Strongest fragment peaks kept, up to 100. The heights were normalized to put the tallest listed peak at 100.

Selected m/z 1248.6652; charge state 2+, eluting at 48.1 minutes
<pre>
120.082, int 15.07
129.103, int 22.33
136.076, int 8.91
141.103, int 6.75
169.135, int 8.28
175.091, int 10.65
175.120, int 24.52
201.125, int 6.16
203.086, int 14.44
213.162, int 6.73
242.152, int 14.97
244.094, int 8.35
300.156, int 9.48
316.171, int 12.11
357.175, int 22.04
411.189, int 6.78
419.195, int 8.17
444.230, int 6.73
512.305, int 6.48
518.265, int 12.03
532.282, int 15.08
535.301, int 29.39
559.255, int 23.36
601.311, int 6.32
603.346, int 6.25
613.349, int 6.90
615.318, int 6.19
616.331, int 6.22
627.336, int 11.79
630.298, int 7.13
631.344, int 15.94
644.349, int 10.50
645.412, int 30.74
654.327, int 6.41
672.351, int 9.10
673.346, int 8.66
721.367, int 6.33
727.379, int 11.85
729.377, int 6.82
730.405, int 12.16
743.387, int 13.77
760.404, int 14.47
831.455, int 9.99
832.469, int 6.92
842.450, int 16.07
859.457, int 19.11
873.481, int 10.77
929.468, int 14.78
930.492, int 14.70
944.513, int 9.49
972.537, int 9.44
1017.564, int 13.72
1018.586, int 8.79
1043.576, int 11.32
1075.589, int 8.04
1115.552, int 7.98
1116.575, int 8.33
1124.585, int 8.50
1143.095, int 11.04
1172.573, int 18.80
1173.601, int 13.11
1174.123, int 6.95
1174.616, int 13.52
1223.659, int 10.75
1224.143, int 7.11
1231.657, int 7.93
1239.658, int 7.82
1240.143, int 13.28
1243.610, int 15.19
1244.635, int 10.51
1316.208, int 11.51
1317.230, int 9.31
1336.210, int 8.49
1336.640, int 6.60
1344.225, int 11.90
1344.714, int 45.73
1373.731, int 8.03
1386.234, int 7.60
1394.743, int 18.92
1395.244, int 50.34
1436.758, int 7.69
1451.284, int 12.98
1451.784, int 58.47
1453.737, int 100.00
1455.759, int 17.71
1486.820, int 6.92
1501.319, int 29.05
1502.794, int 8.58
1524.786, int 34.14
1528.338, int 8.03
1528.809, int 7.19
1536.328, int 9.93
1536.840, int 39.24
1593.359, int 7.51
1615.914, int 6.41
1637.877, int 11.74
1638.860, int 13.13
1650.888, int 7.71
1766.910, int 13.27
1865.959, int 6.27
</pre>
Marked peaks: y1+ +R (175.12); y5+ (535.30); y7+ +AD (721.37); y9+ +HA (929.47); y10+ +W (1115.55); y11+ +G (1172.57); y12+ +A (1243.61); y14+ +PI (1453.74); y14++ (727.38); y15+ +A (1524.79); y16+ +L (1637.88); y17+ +E (1766.91); y18+ +V (1865.96); b2+ +VL (213.16); b5+ +GFD (532.28); b6+ +V (631.34); b7+ +V (730.41); b8+ +E (859.46); b9+ +L (972.54); b10+ +A (1043.58); y5-NH3+ (518.27); b6-H2O+ (613.35); prec-H2O++ (1239.66); prec-NH3++ (1240.14); int IAG (242.15); int GFDV (419.20); imm F (120.08)
Match: VLGFDVVELAPIAGWHAADFAAAR
Reliability: 0.99
Elemental formula: C117H174N30O31 | Backbone bonds with an ion: 14 of 23 | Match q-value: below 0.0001
Probably mixed in: AMLQDIAVLTGGQVVSEDMGIKLENISVADLGTAKR/3 at m/z 1248.34, with b2+ (203.09); b3+ (316.17); b4+ (444.23); b5+ (559.26); y6+ (645.41); b8+ (842.45)

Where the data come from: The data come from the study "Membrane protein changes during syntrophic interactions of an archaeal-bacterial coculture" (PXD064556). Organisms in this study: Nitratidesulfovibrio vulgaris str. Hildenborough and Methanococcus maripaludis S2. The protease here was trypsin. Spectra were acquired by HCD fragmentation; the instrument was Orbitrap Exploris 480.